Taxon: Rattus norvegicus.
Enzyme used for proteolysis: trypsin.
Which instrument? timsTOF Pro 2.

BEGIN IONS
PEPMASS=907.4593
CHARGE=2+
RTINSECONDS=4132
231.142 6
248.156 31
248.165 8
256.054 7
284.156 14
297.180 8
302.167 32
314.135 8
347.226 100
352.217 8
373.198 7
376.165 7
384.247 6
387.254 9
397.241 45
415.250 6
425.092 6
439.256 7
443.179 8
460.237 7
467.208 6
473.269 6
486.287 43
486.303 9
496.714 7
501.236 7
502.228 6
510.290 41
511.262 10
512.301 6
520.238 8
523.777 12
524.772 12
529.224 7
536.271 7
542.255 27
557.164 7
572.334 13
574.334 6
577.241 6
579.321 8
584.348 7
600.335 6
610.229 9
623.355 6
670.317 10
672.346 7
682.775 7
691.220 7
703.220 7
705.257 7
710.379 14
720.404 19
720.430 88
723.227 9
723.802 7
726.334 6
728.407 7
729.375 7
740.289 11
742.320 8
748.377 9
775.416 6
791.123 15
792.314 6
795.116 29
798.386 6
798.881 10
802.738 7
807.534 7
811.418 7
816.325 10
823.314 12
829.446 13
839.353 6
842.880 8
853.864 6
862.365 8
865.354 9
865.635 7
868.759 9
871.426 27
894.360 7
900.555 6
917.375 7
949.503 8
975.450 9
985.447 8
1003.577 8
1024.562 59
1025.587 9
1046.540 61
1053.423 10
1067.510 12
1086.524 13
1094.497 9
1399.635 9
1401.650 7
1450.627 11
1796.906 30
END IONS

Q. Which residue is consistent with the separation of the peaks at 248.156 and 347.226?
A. The two peaks differ by 99.070; this matches valine (V), residue mass 99.068.

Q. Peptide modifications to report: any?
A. Yes - trioxidation on C10.

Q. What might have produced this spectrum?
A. {"SITIANQTNC(triox)PLYVTK": "90%"}

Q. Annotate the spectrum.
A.
248.156 y2 +TK
347.226 y3 +V
510.290 y4 +Y
720.430 y6 +PL
871.426 y7 +C(triox)
985.447 y8 +N
1086.524 y9 +T
1399.635 y12 +ANQ
302.167 b3 +SIT
415.250 b4 +I
486.287 b5 +A
600.335 b6 +N
728.407 b7 +Q
829.446 b8 +T
1094.497 b10 +NC(triox)
798.386 y14-H2O++
798.881 y14-NH3++
284.156 b3-H2O
397.241 b4-H2O
710.379 b7-H2O
811.418 b8-H2O
1450.627 b13-NH3
572.334 a6

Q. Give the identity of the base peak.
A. The peak at m/z 347.226 is y3: the last 3 residues (VTK), charge 1+.

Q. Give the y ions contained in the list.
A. y2, y3, y4, y6, y7, y8, y9 and y12.

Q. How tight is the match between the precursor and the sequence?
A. Calculated m/z 907.4537 implies an error of +6.2 ppm.

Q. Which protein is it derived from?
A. Dihydropyrimidinase-related protein 2 (Dpysl2, P47942), residues 239 to 254.